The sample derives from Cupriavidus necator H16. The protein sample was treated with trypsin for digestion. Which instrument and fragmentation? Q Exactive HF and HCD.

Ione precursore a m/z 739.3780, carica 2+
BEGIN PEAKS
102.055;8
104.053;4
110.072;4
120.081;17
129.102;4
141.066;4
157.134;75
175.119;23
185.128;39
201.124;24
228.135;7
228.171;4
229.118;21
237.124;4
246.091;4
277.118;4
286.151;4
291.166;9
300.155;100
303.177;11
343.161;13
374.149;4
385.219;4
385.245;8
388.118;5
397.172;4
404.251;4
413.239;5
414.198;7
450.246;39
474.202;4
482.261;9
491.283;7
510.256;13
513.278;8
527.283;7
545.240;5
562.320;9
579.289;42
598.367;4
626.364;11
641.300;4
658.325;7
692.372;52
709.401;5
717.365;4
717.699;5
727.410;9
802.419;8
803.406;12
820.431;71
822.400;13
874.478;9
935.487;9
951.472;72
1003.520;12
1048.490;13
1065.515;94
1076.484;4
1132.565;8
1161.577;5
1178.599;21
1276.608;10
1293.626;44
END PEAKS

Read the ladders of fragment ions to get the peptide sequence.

The precursor, m/z 739.3780 with charge state 2+, has neutral mass 1476.741 Da.

With water plus a proton (19.018) as the starting point, the y ladder from the C-terminus reads:
y1 175.119: +156.101 = R
y2 303.177: +128.058 = Q
y3 450.246: +147.069 = F
y4 579.289: +129.043 = E
y5 692.372: +113.083 = L/I
y6 820.431: +128.059 = Q
y7 951.472: +131.041 = M
y8 1065.515: +114.043 = N
y9 1178.599: +113.084 = L/I
y10 1293.626: +115.027 = D
End of the y ladder to MH+: 184.12 = a mass that would fit A + L/I

b fragments, read from the N-terminus, starting with one proton (1.007):
b2 185.128: +184.121 = a mass that would fit A + L/I
b3 300.155: +115.027 = D
b4 413.239: +113.084 = L/I
b5 527.283: +114.044 = N
b6 658.325: +131.042 = M

From these steps alone: {184.121}DLNMQLEFQR. Leu and Ile weigh the same, so both are written L.

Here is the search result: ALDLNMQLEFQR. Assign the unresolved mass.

184.121: AL, 184.121 by calculation
Whole peptide: calculated 1476.739 Da, measured 1476.741.

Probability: 99%
Fragment matches: 102.055 -> immonium E | 104.053 -> immonium M | 120.081 -> immonium F | 157.134 -> a2 | 175.119 -> y1 | 185.128 -> b2 | 201.124 -> internal LD-CO | 228.135 -> internal LN | 229.118 -> internal LD | 246.091 -> internal NM | 277.118 -> internal EF | 286.151 -> y2-NH3 | 300.155 -> b3 | 303.177 -> y2 | 343.161 -> internal DLN | 374.149 -> internal NMQ | 385.245 -> a4 | 413.239 -> b4 | 450.246 -> y3 | 474.202 -> internal DLNM | 510.256 -> b5-NH3 | 527.283 -> b5 | 579.289 -> y4 | 641.300 -> b6-NH3 | 658.325 -> b6 | 692.372 -> y5 | 802.419 -> y6-H2O | 803.406 -> y6-NH3 | 820.431 -> y6 | 951.472 -> y7 | 1048.490 -> y8-NH3 | 1065.515 -> y8 | 1161.577 -> y9-NH3 | 1178.599 -> y9 | 1276.608 -> y10-NH3 | 1293.626 -> y10